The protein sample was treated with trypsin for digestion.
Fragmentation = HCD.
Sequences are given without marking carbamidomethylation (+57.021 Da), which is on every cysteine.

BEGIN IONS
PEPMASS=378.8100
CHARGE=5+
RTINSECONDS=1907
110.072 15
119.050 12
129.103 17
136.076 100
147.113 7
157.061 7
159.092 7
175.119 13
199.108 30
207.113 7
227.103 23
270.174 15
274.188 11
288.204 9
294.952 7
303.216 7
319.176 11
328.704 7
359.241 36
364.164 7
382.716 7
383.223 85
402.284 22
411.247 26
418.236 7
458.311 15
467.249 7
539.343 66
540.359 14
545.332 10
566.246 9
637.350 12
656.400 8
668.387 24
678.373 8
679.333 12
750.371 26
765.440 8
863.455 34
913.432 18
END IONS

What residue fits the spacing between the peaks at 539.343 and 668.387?
Observed difference: 129.044. Matching residue: glutamate (E). Residue mass: 129.043.

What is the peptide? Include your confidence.
- LWHNQIAYVPEHVRK (prob. 0.99)

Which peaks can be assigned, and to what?
- immonium Y, 136.08
- y6 2+, 383.22
- y4, 539.34
- b7, 863.46
- PE-CO internal, 199.11
- y5, 668.39
- PE internal, 227.10
- y3, 402.28
- y1-H2O, 129.10
- immonium H, 110.07
- y4 2+, 270.17
- b5, 679.33
- WHNQ internal, 566.25
- y6, 765.44
- y1, 147.11
- PEH internal, 364.16
- y2, 303.22
- immonium W, 159.09